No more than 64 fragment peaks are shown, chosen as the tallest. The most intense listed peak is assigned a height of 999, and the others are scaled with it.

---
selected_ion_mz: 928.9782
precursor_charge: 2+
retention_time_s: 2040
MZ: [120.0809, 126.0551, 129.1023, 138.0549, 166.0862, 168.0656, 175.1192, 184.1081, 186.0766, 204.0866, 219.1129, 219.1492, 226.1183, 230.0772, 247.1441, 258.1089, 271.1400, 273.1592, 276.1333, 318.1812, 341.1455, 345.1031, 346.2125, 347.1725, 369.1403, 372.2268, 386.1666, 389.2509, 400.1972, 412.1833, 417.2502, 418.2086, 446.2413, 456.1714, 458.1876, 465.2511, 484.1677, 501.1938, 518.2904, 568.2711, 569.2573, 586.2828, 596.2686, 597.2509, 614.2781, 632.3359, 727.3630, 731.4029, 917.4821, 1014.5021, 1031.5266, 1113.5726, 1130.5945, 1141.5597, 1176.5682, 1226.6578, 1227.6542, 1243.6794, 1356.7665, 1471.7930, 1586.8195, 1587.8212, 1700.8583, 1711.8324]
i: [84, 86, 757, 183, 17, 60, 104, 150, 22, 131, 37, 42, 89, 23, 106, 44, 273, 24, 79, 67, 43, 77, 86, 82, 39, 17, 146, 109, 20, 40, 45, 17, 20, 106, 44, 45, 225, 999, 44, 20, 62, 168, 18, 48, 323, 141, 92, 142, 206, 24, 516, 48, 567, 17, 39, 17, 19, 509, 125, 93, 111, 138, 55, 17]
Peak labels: a1 129.1023, y1 175.1192, ND internal 230.0772, b2 271.1400, NDD internal 345.1031, b3-NH3 369.1403, y3-NH3 372.2268, b3 386.1666, y3 389.2509, VNW internal 400.1972, NDDI internal 458.1876, b4-NH3 484.1677, b4 501.1938, y4 518.2904, a5 586.2828, b5-H2O 596.2686, b5-NH3 597.2509, b5 614.2781, y5 632.3359, b6 727.3630, y6 731.4029, y7 917.4821, y8-NH3 1014.5021, y8 1031.5266, y9-NH3 1113.5726, y9 1130.5945, y10-NH3 1226.6578, y10-NH3 M+1 1227.6542, y10 1243.6794, y11 1356.7665, y12 1471.7930, y13 1586.8195, y13 M+1 1587.8212, y14 1700.8583
Putative IDs:
#1 [Carbamidomethyl]-VNDDIIVNWVNETLR: likely
Measured neutral mass: 1855.942 Da

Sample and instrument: The biological material was derived from Homo sapiens. Conditions of this sample: material: sputum. Digest: trypsin. Mass spectrometer: Q Exactive HF.